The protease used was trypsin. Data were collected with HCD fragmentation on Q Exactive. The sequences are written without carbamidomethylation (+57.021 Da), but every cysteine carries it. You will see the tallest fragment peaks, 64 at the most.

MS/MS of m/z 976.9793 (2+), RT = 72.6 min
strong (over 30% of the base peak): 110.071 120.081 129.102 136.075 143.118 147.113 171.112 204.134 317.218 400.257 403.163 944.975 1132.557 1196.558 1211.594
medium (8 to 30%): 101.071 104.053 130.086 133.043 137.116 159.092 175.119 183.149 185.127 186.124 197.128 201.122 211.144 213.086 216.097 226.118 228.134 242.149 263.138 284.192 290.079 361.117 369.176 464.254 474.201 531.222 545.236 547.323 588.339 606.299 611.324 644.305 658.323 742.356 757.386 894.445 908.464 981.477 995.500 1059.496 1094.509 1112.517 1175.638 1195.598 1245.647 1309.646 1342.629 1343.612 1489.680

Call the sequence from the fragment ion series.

Precursor m/z 976.9793 at 2+ works out to 1951.944 Da neutral mass.

Take water plus a proton (19.018) as the start and read the y series from the C-terminus:
y1 147.113: +128.095 = K
y2 204.134: +57.021 = G
y3 317.218: +113.084 = L/I
y4 464.254: +147.036 = M(+15.99)
y5 611.324: +147.070 = F
y6 742.356: +131.032 = M
y? 1059.496: +317.140 = residues left unassigned
y? 1196.558: +137.062 = H
y? 1309.646: +113.088 = L/I
From the final y ion to the full peptide (MH+): 643.31 = residues left unassigned

Stepping through the b ions from the N-terminus, beginning from a proton (1.007):
b2 171.112: +170.105 = a gap that fits A + V, or G + L/I (order open)
b3 242.149: +71.037 = A
b5 531.222: +289.073 = a gap that fits C(+57.02) + E (order open)
b6 644.305: +113.083 = L/I
b7 757.386: +113.081 = L/I
b8 894.445: +137.059 = H
b9 981.477: +87.032 = S
b10 1112.517: +131.040 = M
b11 1211.594: +99.077 = V
b12 1342.629: +131.035 = M
b13 1489.680: +147.051 = F

Together the steps give (170.105 Da)A(289.073 Da)LLHSMVMFM[+15.9949]LGK, with each open stretch written as its mass. L stands for leucine or isoleucine, which have the same mass.

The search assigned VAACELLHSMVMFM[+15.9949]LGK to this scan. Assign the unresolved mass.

- VA: calculated 170.106, observed 170.105
- C[+57.0215]E: calculated 289.073, observed 289.073
The whole peptide comes to 1951.939 Da, against 1951.944 measured.

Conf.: almost certain
Explained peaks:
ion	m/z
imm(M)	104.053
imm(H)	110.071
imm(F)	120.081
y1-H2O+	129.102
y1-NH3+	130.086
imm(C(cam))	133.043
a2+	143.118
y1+	147.113
b2+	171.112
y2-H2O+	186.124
y2+	204.134
b3+	242.149
CE internal	290.079
y3+	317.218
ACE internal	361.117
y4-CH4SO+	400.257
CEL internal	403.163
y4+	464.254
ACEL internal	474.201
b5+	531.222
y5-CH4SO+	547.323
b11++	606.299
y5+	611.324
b6+	644.305
y6+	742.356
b7+	757.386
b8+	894.445
y8-CH4SO+	908.464
precursor-CH4SO++	944.975
b9+	981.477
y9-CH4SO+	995.500
y9+	1059.496
b10-H2O+	1094.509
b10+	1112.517
y10-CH4SO+	1132.557
y10+	1196.558
b11+	1211.594
y11-CH4SO+	1245.647
y11+	1309.646
b12+	1342.629
b13+	1489.680